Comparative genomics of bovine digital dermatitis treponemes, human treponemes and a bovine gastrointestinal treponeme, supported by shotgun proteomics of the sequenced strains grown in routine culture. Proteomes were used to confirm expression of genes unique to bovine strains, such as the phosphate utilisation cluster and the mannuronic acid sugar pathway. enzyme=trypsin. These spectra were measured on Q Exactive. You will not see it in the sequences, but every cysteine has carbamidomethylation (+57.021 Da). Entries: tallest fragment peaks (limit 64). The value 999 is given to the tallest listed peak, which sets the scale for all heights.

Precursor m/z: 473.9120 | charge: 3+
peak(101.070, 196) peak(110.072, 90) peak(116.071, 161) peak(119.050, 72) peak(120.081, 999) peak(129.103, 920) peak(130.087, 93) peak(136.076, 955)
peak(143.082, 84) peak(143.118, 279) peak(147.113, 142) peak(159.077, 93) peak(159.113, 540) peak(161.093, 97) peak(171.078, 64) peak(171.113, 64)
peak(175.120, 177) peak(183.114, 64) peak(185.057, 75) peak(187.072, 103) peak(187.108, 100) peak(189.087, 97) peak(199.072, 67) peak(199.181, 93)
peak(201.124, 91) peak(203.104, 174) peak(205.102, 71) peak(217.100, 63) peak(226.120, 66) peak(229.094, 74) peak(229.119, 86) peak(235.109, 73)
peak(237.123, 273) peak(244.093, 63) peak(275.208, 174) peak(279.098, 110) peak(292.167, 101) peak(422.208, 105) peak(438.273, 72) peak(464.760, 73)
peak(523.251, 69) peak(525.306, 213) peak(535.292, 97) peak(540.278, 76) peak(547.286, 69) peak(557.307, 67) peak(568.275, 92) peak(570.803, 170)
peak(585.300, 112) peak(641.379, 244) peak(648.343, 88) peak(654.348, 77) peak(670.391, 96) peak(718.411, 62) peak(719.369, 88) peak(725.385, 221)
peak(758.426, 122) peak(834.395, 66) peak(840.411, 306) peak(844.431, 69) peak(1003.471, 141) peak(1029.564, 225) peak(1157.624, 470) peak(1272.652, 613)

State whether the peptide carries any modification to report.
No, there is none to report.

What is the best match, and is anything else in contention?
FDQTMRPAAQVR - 98%

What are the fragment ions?
Imm-F 120.081 | y(1) 175.120 | a(2) 235.109 | y(8)^2+ 464.760 | y(10)-NH3^2+ 570.803 | y(6) 641.379 | y(9) 1029.564 | y(10) 1157.624 | y(11) 1272.652